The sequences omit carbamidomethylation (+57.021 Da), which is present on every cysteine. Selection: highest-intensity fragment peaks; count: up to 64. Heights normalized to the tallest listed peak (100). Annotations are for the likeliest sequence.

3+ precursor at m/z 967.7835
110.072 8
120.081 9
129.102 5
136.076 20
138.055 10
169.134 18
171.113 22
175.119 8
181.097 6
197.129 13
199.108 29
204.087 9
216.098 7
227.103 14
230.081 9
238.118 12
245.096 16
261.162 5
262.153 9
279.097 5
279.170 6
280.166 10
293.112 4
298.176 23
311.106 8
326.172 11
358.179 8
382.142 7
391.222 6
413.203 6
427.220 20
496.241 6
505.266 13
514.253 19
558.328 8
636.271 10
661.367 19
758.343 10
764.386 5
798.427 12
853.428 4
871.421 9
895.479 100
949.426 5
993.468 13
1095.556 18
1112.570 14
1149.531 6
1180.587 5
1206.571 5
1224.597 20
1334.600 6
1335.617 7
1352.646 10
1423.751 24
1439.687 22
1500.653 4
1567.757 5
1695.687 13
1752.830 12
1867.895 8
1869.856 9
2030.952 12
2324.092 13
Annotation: 110.072 -> imm. H | 120.081 -> imm. F | 136.076 -> imm. Y | 169.134 -> int(PV-CO) | 171.113 -> a2 | 181.097 -> b2-H2O | 197.129 -> int(PV) | 199.108 -> b2 | 216.098 -> int(QS) | 227.103 -> int(PE) | 245.096 -> int(PM[Oxidation]) | 261.162 -> y2-H2O | 279.097 -> int(YD) | 279.170 -> y2 | 280.166 -> b3-H2O | 298.176 -> b3 | 326.172 -> int(PVE) | 358.179 -> int(PM[Oxidation]I) | 391.222 -> int(PHR) | 413.203 -> int(PVES) | 427.220 -> b4 | 496.241 -> b5-H2O | 505.266 -> y4 | 514.253 -> b5 | 636.271 -> int(PM[Oxidation]IYD) | 661.367 -> y5 | 758.343 -> b7 | 764.386 -> int(PHRPEF) | 798.427 -> y6 | 871.421 -> b8 | 895.479 -> y7 | 1095.556 -> y9 | 1149.531 -> b10 | 1224.597 -> y10 | 1334.600 -> b12 | 1335.617 -> y11-NH3 | 1352.646 -> y11 | 1439.687 -> y12 | 1567.757 -> y13 | 1752.830 -> y15 | 2324.092 -> y20-CH4SO
Candidate sequences:
#1 TPVESPM[Oxidation]IYDGQQSQEEAPHRPEFL (very high, 98%)
Formula: C126H189N33O44S
Monoisotopic mass: 2900.3287 Da
Bonds covered: 17 of 24
Protein match: dihydropyrimidinase (SFRICE_006993, A0A2H1W4V5)
Measured neutral mass: 2900.329 Da
Cleavage: one end was not made by the enzyme

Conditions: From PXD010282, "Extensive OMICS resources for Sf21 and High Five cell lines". The study covers Spodoptera frugiperda and Trichoplusia ni. The sample: strain: Sf21; material: cells; extract: tryptic peptides, high pH reversed-phase prefractionated; method: MaxQuant Andromeda peak list, HCD FTMS. Proteins were cut into peptides with trypsin. Note that fragments of known charge are reported as if singly charged.